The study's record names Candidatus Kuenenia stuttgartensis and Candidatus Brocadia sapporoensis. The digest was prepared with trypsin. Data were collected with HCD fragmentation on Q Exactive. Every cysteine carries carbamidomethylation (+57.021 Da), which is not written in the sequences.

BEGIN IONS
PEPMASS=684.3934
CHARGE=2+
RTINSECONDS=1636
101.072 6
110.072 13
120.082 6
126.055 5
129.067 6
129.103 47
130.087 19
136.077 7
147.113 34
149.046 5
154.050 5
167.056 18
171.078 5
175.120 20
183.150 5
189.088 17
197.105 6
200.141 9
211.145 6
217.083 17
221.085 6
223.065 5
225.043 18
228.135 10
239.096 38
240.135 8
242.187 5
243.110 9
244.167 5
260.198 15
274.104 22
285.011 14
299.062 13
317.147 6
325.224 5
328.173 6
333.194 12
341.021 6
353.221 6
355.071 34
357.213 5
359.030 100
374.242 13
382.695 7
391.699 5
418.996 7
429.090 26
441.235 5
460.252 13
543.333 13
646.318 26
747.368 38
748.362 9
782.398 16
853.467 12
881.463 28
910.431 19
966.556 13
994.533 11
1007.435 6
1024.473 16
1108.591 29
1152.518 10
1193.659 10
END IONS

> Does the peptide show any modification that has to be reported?
Modifications to report: none.

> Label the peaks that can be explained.
147.11 → y1
260.20 → y2
374.24 → y3
328.17 → b3
782.40 → b8
391.70 → b8 2+
881.46 → b9
441.24 → b9 2+
1108.59 → b11
129.10 → y1-H2O
130.09 → y1-NH3
242.19 → y2-H2O
357.21 → y3-NH3
197.11 → b2-NH3
382.70 → b8-H2O 2+
853.47 → a9
228.14 → int GAV
101.07 → imm(Q)

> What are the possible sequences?
GRNPQTGAVINIK
ID confidence: almost certain, 99%
Could also be: none
Probable second peptide in the scan: SEGANYTGEGVER (2+, m/z 684.81): y1 175.12, b2 217.08, b3 274.10, y4 460.25, y6 646.32, y7 747.37, y8 910.43, y9 1024.47